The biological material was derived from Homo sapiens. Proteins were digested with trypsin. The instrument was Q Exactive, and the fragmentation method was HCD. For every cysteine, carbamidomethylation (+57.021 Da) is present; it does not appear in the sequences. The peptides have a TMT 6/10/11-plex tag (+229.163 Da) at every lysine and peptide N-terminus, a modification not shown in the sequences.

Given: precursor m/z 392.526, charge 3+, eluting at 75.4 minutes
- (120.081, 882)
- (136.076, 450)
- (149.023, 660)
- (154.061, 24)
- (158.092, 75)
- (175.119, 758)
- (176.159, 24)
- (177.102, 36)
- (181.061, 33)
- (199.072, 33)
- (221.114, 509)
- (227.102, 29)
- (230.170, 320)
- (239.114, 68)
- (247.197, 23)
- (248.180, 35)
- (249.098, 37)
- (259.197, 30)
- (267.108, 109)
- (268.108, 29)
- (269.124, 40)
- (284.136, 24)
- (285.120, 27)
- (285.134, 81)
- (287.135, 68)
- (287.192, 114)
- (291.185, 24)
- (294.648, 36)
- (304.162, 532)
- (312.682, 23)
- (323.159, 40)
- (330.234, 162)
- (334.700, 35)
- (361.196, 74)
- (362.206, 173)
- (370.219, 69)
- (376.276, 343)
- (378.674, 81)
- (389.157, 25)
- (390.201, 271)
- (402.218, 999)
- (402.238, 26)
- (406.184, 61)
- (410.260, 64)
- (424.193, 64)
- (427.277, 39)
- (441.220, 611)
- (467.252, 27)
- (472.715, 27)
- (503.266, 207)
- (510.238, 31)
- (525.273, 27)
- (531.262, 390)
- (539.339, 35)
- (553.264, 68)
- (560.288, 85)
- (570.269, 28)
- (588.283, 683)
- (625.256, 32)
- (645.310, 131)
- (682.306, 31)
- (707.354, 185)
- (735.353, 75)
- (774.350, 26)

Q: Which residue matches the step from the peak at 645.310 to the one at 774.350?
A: They sit 129.040 apart, and that matches glutamate (E) (residue mass 129.043).

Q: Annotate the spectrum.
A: 175.119 -> y_1 +R; 304.162 -> y_2 +E; 441.220 -> y_3 +H; 221.114 -> y_3^2+; 294.648 -> y_4^2+ +F; 645.310 -> y_5 +G; 323.159 -> y_5^2+; 774.350 -> y_6 +E; 287.192 -> b_1 +G; 402.218 -> b_2 +D; 531.262 -> b_3 +E; 588.283 -> b_4 +G; 735.353 -> b_5 +F; 158.092 -> y_1-NH3; 287.135 -> y_2-NH3; 424.193 -> y_3-NH3; 378.674 -> y_6-H2O^2+; 570.269 -> b_4-H2O; 259.197 -> a_1; 503.266 -> a_3; 560.288 -> a_4; 707.354 -> a_5; 239.114 -> internal HE-CO; 249.098 -> internal HE-H2O; 267.108 -> internal HE; 285.134 -> internal FH; 120.081 -> F immonium; 230.170 -> tag ion

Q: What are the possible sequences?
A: GDEGFHER
Confidence in the match: 99%